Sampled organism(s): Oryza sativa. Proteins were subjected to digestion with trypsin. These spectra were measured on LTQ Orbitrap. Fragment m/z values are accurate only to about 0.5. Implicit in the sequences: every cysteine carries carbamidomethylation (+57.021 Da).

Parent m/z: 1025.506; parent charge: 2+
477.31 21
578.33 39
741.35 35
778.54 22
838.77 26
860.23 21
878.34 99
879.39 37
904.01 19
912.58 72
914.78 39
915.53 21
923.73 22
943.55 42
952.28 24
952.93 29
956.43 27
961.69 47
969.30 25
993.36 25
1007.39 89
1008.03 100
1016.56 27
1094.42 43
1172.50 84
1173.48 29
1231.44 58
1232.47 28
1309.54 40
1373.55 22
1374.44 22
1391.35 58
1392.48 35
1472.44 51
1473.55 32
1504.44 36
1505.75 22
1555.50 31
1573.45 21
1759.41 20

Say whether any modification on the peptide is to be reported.
No, there is none to report.

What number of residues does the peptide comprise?
A total of 17 residues.

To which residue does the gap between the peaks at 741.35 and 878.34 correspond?
The residue matching the gap of 136.99 is histidine (H), residue mass 137.06.

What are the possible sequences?
ILFTALCHTDHYTWSGK
Conf.: 0.99

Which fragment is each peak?
477.31 [y4+]; 578.33 [y5+]; 741.35 [y6+]; 878.34 [y7+]; 993.36 [y8+]; 1094.42 [y9+]; 1231.44 [y10+]; 1391.35 [y11+]; 1504.44 [y12+]; 838.77 [y14++]; 912.58 [y15++]; 969.30 [y16++]; 956.43 [b8+]; 1172.50 [b10+]; 1309.54 [b11+]; 952.28 [b16++]; 860.23 [y7-H2O+]; 1373.55 [y11-H2O+]; 1016.56 [parent-H2O++]; 879.39 [y7+ 13C]; 1173.48 [b10+ 13C]; 1232.47 [y10+ 13C]; 1392.48 [y11+ 13C]

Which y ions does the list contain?
y4, y5, y6, y7, y8, y9, y10, y11, y12, y14, y15 and y16.

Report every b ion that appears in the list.
b8, b10, b11 and b16.

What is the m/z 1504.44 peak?
That's y12+ at m/z 1504.44, in other words the last 12 residues (LCHTDHYTWSGK), charge 1+.

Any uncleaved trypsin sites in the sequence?
No site was missed.